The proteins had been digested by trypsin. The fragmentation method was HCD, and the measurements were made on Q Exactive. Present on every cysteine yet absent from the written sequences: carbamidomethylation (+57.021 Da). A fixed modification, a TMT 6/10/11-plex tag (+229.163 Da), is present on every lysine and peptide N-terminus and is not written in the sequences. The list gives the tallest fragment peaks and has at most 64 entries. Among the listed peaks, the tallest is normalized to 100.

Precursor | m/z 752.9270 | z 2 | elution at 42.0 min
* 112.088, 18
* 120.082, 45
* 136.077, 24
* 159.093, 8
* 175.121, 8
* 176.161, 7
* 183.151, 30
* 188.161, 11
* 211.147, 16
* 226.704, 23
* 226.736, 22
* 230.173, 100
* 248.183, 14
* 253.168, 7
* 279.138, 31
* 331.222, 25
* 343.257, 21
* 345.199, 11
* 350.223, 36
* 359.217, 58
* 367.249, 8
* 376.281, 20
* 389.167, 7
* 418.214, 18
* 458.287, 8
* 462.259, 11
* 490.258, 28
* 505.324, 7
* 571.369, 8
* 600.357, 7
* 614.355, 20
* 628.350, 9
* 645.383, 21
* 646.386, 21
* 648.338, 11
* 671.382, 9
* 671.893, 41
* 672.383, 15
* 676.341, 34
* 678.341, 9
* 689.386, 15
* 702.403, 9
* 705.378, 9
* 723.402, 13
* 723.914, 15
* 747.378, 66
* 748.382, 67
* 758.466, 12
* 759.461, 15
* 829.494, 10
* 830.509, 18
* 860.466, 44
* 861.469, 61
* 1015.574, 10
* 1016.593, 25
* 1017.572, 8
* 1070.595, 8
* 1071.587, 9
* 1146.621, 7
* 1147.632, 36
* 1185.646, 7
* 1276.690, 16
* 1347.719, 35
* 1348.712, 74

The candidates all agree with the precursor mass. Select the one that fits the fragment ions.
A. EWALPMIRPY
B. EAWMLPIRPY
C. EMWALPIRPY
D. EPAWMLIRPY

Answer: C
A count of matched b and y ions gives 4 for A, 8 for B, 12 for C and 4 for D.

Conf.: 0.99
Explained peaks: imm(R-NH3) (112.09), imm(Y) (136.08), imm(W) (159.09), cleaved tag (230.17), y2+ (279.14), a1+ (331.22), b1+ (359.22), int. PIR (367.25), int. MWA (389.17), y3-NH3+ (418.21), a2+ (462.26), b2+ (490.26), y5-NH3+ (628.35), y5+ (645.38), a3+ (648.34), b3+ (676.34), b4+ (747.38), y6+ (758.47), y7+ (829.49), b5+ (860.47), y8+ (1015.57), b7+ (1070.60), b7+ isotope (1071.59), y9+ (1146.62)